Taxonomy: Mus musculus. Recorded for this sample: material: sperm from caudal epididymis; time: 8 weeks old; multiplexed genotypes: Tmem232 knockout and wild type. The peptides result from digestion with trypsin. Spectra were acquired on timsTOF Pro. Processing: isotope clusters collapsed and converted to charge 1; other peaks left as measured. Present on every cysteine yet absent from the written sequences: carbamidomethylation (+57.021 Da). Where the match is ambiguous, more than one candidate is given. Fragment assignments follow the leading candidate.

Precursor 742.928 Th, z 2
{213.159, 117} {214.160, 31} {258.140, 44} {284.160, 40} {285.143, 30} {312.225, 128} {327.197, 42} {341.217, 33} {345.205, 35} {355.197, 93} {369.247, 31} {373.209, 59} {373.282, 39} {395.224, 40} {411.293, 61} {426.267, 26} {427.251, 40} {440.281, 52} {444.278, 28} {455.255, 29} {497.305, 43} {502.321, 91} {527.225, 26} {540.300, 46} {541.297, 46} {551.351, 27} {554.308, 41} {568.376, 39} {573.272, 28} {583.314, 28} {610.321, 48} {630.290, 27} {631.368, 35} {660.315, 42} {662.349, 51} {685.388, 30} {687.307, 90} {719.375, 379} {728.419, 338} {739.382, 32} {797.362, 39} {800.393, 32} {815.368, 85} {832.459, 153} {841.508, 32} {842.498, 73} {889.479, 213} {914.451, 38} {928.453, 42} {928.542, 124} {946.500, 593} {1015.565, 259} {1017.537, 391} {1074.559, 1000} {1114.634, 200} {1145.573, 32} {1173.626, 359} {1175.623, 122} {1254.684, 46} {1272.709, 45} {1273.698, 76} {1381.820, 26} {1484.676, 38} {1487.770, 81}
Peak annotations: y11 = 1074.56, y9 = 946.50, y10 = 1017.54, y6 = 719.38, y12 = 1173.63, y8 = 889.48, y7 = 832.46, b3 = 312.23, b2 = 213.16, y4 = 502.32, b4 = 411.29, y5 = 662.35, y13-H2O = 1254.68, y13 = 1272.71, y3 = 373.28, internal LVVG = 369.25
Likeliest peptide: VLVVGAGGIGCELLK
Confidence in the match: 99%
Modified residues: only the fixed ones | Elemental formula: C66H117N17O19S | Share of listed intensity explained: 56% | Bonds covered: 11 of 14 | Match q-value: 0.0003 | Protein match: SUMO-activating enzyme subunit 2 (Uba2, Q9Z1F9) | Measured neutral mass: 1483.841 Da